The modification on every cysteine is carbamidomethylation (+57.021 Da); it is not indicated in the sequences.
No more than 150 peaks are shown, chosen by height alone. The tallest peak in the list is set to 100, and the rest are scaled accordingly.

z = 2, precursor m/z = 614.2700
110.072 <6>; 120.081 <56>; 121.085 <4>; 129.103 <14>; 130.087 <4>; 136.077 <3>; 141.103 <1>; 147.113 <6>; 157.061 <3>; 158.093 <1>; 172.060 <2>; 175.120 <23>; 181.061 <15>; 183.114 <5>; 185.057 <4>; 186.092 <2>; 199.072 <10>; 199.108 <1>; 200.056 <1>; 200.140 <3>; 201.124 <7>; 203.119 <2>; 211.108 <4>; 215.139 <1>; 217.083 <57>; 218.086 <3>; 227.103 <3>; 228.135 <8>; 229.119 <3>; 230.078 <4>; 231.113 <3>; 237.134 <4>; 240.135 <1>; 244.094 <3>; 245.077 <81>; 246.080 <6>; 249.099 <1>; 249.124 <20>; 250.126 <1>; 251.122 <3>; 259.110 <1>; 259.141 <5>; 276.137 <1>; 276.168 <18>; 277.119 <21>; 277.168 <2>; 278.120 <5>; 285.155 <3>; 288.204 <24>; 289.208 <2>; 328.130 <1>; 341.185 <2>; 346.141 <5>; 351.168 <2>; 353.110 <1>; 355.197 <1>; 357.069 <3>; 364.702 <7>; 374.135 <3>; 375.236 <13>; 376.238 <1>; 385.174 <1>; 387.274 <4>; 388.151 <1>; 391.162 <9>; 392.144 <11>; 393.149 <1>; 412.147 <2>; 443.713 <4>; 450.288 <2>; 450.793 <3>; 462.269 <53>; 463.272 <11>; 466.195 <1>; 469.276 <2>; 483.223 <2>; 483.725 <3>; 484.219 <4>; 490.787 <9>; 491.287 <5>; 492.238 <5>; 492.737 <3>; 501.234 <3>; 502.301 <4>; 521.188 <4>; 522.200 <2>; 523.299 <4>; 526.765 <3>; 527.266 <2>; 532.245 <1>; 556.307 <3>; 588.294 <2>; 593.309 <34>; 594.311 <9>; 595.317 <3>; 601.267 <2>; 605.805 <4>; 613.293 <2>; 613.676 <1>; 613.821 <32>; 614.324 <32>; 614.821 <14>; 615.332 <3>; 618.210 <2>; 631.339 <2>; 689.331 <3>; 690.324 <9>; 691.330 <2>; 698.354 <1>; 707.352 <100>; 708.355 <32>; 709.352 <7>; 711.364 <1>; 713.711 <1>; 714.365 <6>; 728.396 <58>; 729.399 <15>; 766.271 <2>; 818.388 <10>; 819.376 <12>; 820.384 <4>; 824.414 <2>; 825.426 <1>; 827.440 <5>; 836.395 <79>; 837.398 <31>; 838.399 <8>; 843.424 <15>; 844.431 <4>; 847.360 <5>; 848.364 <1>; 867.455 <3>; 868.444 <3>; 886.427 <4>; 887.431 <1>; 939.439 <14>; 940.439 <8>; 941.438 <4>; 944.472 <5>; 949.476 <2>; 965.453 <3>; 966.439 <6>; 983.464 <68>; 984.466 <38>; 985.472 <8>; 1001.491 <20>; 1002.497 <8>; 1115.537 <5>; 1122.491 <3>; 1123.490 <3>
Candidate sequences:
* DEFENMSVTR (confident)
Chemical formula: C50H78N14O20S | Species: Homo sapiens | Observed mass: 1226.525 Da
Annotation: 707.352 is y6, 245.077 is b2, 836.395 is y7, 983.464 is y8, 217.083 is a2, 120.081 is imm F, 462.269 is y4, 984.466 is y8 iso1, 593.309 is y5, 708.355 is y6 iso1, 837.398 is y7 iso1, 175.120 is y1, 277.119 is EF internal, 249.124 is EF-CO internal, 276.168 is y2, 375.236 is y3, 819.376 is y7-NH3, 463.272 is y4 iso1, 392.144 is b3, 818.388 is y7-H2O, 690.324 is y6-NH3, 391.162 is FEN internal, 594.311 is y5 iso1, 985.472 is y8 iso2, 838.399 is y7 iso2, 709.352 is y6 iso2, 201.124 is VT internal, 246.080 is b2 iso1, 966.439 is y8-NH3, 259.141 is y2-NH3, 492.238 is y8^2+, 183.114 is VT-H2O internal, 278.120 is EF internal iso1, 121.085 is imm F iso1, 820.384 is y7-NH3 iso1, 521.188 is b4, 595.317 is y5 iso2, 244.094 is EN internal, 374.135 is b3-H2O, 483.725 is y8-NH3^2+, 492.737 is y8^2+ iso1, 218.086 is a2 iso1, 965.453 is y8-H2O, 522.200 is FENM internal, 691.330 is y6-NH3 iso1, 618.210 is b5-NH3, 766.271 is b6, 277.168 is y2 iso1, 250.126 is EF-CO internal iso1, 259.110 is EF-H2O internal, 376.238 is y3 iso1, 158.093 is y1-NH3, 393.149 is b3 iso1

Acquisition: The origin of the sample is Homo sapiens. MS2 fragmentation method: HCD.